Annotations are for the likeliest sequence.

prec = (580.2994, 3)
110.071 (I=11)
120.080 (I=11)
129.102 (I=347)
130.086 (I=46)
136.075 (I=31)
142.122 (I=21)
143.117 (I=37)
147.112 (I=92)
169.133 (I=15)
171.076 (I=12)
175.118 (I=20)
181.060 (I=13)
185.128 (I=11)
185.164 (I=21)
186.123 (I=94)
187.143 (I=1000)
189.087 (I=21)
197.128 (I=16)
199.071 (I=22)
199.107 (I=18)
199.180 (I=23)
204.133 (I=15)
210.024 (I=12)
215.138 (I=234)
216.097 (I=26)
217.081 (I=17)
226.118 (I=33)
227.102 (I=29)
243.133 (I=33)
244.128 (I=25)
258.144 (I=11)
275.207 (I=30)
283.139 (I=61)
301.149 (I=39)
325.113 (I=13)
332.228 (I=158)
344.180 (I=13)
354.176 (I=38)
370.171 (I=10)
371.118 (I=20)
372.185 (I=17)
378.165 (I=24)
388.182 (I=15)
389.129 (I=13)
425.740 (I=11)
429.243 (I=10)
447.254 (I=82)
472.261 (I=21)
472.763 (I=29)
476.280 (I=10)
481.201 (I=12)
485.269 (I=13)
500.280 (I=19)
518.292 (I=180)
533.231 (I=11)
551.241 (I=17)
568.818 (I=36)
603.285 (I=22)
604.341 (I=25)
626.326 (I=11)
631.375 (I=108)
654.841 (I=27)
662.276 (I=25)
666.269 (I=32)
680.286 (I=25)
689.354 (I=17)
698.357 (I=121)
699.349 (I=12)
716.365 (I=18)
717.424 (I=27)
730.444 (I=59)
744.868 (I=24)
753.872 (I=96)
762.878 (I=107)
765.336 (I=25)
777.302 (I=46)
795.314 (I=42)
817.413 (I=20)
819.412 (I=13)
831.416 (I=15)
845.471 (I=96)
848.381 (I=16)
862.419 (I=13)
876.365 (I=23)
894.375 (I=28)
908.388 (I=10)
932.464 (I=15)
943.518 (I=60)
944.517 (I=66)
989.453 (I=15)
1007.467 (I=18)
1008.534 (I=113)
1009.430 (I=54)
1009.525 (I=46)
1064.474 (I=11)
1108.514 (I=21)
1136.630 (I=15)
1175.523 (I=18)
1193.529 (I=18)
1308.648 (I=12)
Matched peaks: 147.112 = y1, 275.207 = y2, 332.228 = y3, 447.254 = y4, 518.292 = y5, 631.375 = y6, 730.444 = y7, 845.471 = y8, 1008.534 = y9, 1136.630 = y10, 568.818 = y10^2, 626.326 = y11^2, 654.841 = y12^2, 698.357 = y13^2, 762.878 = y14^2, 819.412 = y15^2, 215.138 = b2, 344.180 = b3, 1108.514 = b10, 129.102 = y1-H2O, 130.086 = y1-NH3, 429.243 = y4-H2O, 500.280 = y5-H2O, 689.354 = y13-H2O^2, 753.872 = y14-H2O^2, 197.128 = b2-H2O, 187.143 = a2, 185.128 = int. IA, 186.123 = int. GK, 189.087 = int. ES-CO, 199.071 = int. ES-H2O, 217.081 = int. ES, 243.133 = int. LE, 244.128 = int. DK, 301.149 = int. GDK, 372.185 = int. ADGK, 378.165 = int. YDV, 388.182 = int. SGDK, 389.129 = int. ESGD, 136.075 = imm(Y)
Rank 1: TLESGDKYDVIADGKK (confidence 0.99)
Modified residues: none
Formula: C75H123N19O28
Calculated mass: 1737.8785 Da
Precursor error: -1.2 ppm
Matched intensity: 71%
Backbone bonds with an ion: 15 of 15
Organism: Homo sapiens
Measured neutral mass: 1737.876 Da
Order not fixed by the main ion series: none

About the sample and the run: The sample was obtained from Homo sapiens. Recorded for this sample: clinical group: histologically normal; time: adult; material: heart; extract: SDS-PAGE gel protein fractionation; method: gel fractionation, LTQ Orbitrap Elite; fraction: 03. The protease here was trypsin. The method of fragmentation was HCD.